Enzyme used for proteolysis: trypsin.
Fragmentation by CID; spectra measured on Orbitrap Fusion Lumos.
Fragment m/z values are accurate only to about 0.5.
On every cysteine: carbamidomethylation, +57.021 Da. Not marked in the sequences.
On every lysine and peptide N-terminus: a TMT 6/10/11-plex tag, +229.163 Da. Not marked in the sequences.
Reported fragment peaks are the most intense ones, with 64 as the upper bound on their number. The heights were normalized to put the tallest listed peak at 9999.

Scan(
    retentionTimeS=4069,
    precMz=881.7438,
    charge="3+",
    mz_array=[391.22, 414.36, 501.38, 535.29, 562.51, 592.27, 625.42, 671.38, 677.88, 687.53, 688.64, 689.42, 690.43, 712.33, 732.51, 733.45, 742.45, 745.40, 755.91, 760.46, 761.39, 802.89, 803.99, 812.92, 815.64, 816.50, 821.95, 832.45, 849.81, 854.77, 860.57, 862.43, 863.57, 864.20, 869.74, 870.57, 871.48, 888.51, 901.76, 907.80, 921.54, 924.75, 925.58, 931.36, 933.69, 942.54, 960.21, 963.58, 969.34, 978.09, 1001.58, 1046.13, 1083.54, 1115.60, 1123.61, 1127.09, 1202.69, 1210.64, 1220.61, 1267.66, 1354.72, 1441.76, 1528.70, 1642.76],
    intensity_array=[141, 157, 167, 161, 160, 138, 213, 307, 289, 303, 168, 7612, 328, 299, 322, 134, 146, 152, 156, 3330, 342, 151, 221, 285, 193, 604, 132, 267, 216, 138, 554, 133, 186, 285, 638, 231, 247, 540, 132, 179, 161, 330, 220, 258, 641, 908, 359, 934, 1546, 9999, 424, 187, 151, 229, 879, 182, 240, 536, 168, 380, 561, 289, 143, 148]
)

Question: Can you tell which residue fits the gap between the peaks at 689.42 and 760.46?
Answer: A difference of 71.04 is observed; it matches alanine (A), residue mass 71.04.

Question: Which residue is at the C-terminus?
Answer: The residue is arginine (R).

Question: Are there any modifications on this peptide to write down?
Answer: Nope.

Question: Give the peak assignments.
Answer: 689.42: y7, 760.46: y8 +A, 888.51: y9 +Q, 1001.58: y10 +L, 1202.69: y12 +SN, 414.36: b2 +LA, 687.53: b5 +SGE, 816.50: b6 +E, 963.58: b7 +F, 1123.61: b8 +C, 1210.64: b9 +S, 1267.66: b10 +G, 1354.72: b11 +S, 1441.76: b12 +S, 1642.76: b14 +SN, 942.54: b16++ +LQ, 978.09: b17++ +A, 671.38: y7-H2O, 871.48: y9-NH3, 712.33: b12-H2O++, 812.92: b14-H2O++, 933.69: b16-H2O++, 969.34: b17-H2O++, 688.64: b5 M+1, 690.43: y7 M+1, 761.39: y8 M+1

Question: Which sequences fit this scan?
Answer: LASGEEFCSGSSSNLQAPGGSSER
How sure: 99%

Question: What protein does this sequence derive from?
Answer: Methylcytosine dioxygenase TET2 (TET2, Q6N021), residues 346 to 369.

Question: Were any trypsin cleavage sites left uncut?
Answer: Zero.

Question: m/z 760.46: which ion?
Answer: The ion observed at m/z 760.46 is y8. It represents the last 8 residues (APGGSSER), charge 1+.

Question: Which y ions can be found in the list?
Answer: y7, y8, y9, y10 and y12.